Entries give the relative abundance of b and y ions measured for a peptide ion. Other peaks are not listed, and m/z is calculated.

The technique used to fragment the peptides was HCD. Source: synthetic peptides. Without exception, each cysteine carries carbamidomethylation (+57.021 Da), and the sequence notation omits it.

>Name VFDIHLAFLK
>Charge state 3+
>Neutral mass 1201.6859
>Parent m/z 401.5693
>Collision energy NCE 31
m/z;RA;ion
147.11;100;y1
204.14;12;y3²⁺
247.14;19;b2
260.20;21;y2
362.17;11;b3
364.73;65;y6²⁺
407.27;10;y3
421.27;86;y7²⁺
478.30;40;y4
478.78;90;y8²⁺
552.32;87;y9²⁺
591.39;38;y5
612.31;11;b5
728.45;43;y6
841.53;53;y7

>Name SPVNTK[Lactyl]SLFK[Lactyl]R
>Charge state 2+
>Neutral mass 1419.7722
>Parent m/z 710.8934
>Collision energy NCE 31
m/z;RA;ion
175.12;41;y1
185.09;96;b2
284.16;37;b3
350.19;1;b6²⁺
375.24;14;y2
398.20;20;b4
461.77;1;y6²⁺
499.25;13;b5
512.30;8;y7²⁺
522.30;33;y3
569.32;1;y8²⁺
618.85;4;y9²⁺
635.39;16;y4
667.38;19;y10²⁺
699.37;8;b6
722.42;80;y5
899.48;2;b8
922.54;54;y6
1023.58;49;y7
1137.63;100;y8
1236.69;34;y9
1246.67;1;b10

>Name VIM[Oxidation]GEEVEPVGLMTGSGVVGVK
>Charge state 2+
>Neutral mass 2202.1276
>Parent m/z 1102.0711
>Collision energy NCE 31
m/z;RA;ion
147.11;14;y1
213.16;15;b2
246.18;4;y2
303.20;20;y3
360.20;30;b3
402.27;9;y4
546.26;19;b5
558.36;12;y6
602.34;4;y13²⁺
645.39;9;y7
650.87;1;y14²⁺
675.30;43;b6
702.41;13;y8
715.39;9;y15²⁺
764.92;1;y16²⁺
774.37;13;b7
803.46;22;y9
903.41;16;b8
934.50;22;y10
1000.47;7;b9
1052.54;1;y21²⁺
1099.53;3;b10
1104.61;33;y12
1156.56;1;b11
1203.68;3;y13
1269.64;2;b12
1300.73;100;y14
1400.68;1;b13
1429.77;29;y15
1528.84;22;y16
1657.88;11;y17
1702.80;1;b17
1843.95;4;y19

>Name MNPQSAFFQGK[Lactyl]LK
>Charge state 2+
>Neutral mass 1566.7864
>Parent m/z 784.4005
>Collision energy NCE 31
m/z;RA;ion
147.11;25;y1
246.09;35;b2
260.20;10;y2
343.14;7;b3
396.73;1;y6²⁺
460.31;9;y3
470.27;1;y7²⁺
471.20;3;b4
517.33;25;y4
558.23;3;b5
613.33;4;y10²⁺
629.27;4;b6
645.39;24;y5
661.86;65;y11²⁺
711.35;3;b12²⁺
718.88;2;y12²⁺
776.34;2;b7
792.46;31;y6
939.53;50;y7
1010.57;30;y8
1097.60;100;y9
1108.49;1;b10
1225.66;10;y10
1322.71;22;y11

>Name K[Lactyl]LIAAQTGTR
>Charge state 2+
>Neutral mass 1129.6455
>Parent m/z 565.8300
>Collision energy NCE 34
m/z;RA;ion
175.12;6;y1
276.17;1;y2
314.21;31;b2
333.19;3;y3
409.23;1;y8²⁺
427.29;17;b3
428.25;1;b8²⁺
434.24;5;y4
498.33;2;b4
562.29;8;y5
569.37;1;b5
633.33;20;y6
704.37;64;y7
817.45;100;y8
930.54;19;y9

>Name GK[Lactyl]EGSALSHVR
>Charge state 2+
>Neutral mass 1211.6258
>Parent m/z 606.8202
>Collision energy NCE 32
m/z;RA;ion
175.12;100;y1
258.14;66;b2
266.12;1;b5²⁺
274.19;15;y2
306.18;1;y5²⁺
341.70;3;y6²⁺
358.18;5;b7²⁺
387.19;18;b3
411.25;8;y3
413.73;5;y8²⁺
444.21;5;b4
478.25;9;y9²⁺
498.28;19;y4
578.31;11;y10²⁺
602.28;3;b6
611.36;15;y5
682.40;16;y6
715.36;1;b7
769.43;15;y7
826.45;53;y8
955.50;68;y9
1038.52;1;b10

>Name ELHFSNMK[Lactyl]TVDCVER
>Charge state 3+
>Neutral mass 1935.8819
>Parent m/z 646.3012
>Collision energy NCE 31
m/z;RA;ion
175.12;100;y1
243.13;29;b2
304.16;14;y2
339.65;1;y5²⁺
380.19;15;b3
403.23;1;y3
439.71;1;y7²⁺
527.26;20;b4
563.26;7;y4
614.29;21;b5
630.31;1;b10²⁺
678.29;2;y5
728.34;9;b6
859.38;11;b7
881.89;2;b14²⁺
1078.52;4;y8
1209.56;1;y9
1410.64;1;y11

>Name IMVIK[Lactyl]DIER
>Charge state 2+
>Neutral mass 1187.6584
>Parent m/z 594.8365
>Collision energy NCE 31
m/z;RA;ion
175.12;45;y1
245.13;100;b2
304.16;6;y2
344.20;33;b3
366.70;2;y5²⁺
417.25;19;y3
423.24;16;y6²⁺
443.26;1;b7²⁺
472.77;6;y7²⁺
532.27;31;y4
732.39;61;y5
772.43;1;b6
845.47;82;y6
944.54;92;y7
1075.58;30;y8